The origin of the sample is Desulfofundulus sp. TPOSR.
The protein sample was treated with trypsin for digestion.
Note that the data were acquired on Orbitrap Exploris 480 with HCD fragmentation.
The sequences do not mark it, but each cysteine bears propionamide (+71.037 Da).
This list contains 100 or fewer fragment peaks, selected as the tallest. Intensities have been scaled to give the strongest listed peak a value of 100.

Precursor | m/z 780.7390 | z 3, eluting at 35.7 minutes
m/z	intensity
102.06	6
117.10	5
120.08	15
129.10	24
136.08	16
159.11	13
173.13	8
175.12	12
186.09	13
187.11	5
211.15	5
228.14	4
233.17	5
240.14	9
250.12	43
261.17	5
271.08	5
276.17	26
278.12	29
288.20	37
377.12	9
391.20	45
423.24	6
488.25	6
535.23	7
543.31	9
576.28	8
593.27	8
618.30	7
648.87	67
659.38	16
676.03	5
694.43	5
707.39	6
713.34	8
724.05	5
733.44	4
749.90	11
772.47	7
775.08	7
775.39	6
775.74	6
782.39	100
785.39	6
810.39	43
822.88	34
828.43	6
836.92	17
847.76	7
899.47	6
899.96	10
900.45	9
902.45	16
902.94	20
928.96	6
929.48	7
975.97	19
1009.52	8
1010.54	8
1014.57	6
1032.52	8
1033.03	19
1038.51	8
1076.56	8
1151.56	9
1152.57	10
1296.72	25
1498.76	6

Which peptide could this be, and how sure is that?
SVEKVDISAFINNLPHGQDTR 0.99

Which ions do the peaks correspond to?
102.06 immonium E, 120.08 immonium F, 159.11 a2, 175.12 y1, 187.11 b2, 276.17 y2, 391.20 y3, 535.23 int(PHGQD), 543.31 b5, 576.28 y5, 713.34 y6, 785.39 y14^2, 810.39 y7, 929.48 b9, 1033.03 b19^2, 1076.56 b10, 1151.56 y10, 1152.57 y10 M+1

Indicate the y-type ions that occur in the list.
y1, y2, y3, y5, y6, y7, y10 and y14.

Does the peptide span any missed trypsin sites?
1 left uncut: after K4.